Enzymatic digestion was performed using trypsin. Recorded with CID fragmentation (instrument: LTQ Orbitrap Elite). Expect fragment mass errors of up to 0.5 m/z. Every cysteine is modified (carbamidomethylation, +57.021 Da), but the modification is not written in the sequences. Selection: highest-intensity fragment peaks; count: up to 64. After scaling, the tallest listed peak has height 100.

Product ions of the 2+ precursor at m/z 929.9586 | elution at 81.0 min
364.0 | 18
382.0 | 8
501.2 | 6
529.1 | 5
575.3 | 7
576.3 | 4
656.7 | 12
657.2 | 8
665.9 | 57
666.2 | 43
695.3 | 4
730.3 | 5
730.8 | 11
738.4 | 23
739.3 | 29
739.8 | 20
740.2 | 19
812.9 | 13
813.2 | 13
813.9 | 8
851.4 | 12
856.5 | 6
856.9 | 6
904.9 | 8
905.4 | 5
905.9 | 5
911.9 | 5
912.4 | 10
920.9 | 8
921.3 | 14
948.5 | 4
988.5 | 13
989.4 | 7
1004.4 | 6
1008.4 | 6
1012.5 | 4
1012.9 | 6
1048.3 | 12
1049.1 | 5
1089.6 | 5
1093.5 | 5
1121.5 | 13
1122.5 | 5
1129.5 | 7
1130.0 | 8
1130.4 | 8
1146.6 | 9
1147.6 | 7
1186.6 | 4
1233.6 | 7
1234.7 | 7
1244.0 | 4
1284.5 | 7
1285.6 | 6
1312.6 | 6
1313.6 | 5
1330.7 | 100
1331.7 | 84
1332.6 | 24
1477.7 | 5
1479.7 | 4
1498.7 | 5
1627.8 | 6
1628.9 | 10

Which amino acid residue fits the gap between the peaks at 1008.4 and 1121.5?
The gap is 113.1, which matches leucine or isoleucine (L/I), residue mass 113.1.

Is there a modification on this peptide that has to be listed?
No, none.

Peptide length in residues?
16 amino acid residues.

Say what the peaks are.
y5 at 575.3, y6 at 738.4, y7 at 851.4, y8 at 988.5, y9 at 1089.6, y10 at 1146.6, y11 at 1233.6, y12 at 1330.7, y12^2 at 665.9, y13 at 1477.7, y13^2 at 739.3, y14^2 at 812.9, y15^2 at 856.5, b3 at 382.0, b9 at 1008.4, b10 at 1121.5, b11 at 1284.5, b13 at 1498.7, b14 at 1627.8, y10-17 at 1129.5, y12-18 at 1312.6, y13-18^2 at 730.3, b3-18 at 364.0, b6-18 at 695.3, a4 at 501.2, a10 at 1093.5, p-18^2 at 920.9, y8+i at 989.4, b10+i at 1122.5, y10+i at 1147.6, b11+i at 1285.6, y12+i at 1331.7

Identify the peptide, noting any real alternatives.
FSFFPSGTHLYTLEGR (prob. 0.99)

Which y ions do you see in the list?
y5, y6, y7, y8, y9, y10, y11, y12, y13, y14 and y15.

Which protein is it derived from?
NAD(P)-binding protein (ELI03_33380, A0A4Q8XPA4, Rhizobium leguminosarum), residues 62 to 77 (other genes whose proteins hold it: 1).

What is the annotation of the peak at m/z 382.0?
That peak, m/z 382.0, is b3: the first 3 residues (FSF), charge 1+.